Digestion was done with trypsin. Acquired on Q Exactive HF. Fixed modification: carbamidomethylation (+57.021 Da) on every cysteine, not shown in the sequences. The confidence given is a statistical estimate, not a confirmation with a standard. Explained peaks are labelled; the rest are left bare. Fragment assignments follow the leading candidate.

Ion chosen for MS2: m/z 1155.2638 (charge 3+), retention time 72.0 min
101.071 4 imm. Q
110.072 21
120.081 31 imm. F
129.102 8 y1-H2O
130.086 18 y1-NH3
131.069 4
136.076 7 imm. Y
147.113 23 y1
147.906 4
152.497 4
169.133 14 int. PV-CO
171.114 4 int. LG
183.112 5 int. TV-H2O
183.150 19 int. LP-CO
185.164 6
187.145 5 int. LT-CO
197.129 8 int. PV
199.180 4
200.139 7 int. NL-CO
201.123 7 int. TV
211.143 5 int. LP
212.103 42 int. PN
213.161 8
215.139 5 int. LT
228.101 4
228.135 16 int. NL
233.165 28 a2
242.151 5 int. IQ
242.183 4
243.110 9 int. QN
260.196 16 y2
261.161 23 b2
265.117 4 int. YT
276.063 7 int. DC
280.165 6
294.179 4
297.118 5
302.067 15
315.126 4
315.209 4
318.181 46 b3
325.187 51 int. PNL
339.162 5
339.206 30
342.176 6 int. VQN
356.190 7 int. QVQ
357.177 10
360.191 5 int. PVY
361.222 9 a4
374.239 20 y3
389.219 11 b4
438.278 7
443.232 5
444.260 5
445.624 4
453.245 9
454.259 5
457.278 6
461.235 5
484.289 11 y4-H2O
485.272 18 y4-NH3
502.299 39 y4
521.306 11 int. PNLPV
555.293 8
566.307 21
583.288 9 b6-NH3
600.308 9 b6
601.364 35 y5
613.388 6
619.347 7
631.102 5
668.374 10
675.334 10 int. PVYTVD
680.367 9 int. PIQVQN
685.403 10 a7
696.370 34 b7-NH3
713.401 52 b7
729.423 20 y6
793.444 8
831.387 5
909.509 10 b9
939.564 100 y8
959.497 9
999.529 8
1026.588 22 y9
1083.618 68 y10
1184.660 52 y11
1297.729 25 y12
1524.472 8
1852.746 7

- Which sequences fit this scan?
  FLGAPNLPVYTVDCSSSGTSILTGSPIQVQNIK 99%

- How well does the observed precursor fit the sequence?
  The deviation from the calculated m/z of 1155.2641 is -0.3 ppm.

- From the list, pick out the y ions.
  y1, y2, y3, y4, y5, y6, y8, y9, y10, y11 and y12.

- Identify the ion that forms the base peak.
  The signal at m/z 939.564 corresponds to y8, namely the last 8 residues (PIQVQNIK), charge 1+.

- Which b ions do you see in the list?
  b2, b3, b4, b6, b7 and b9.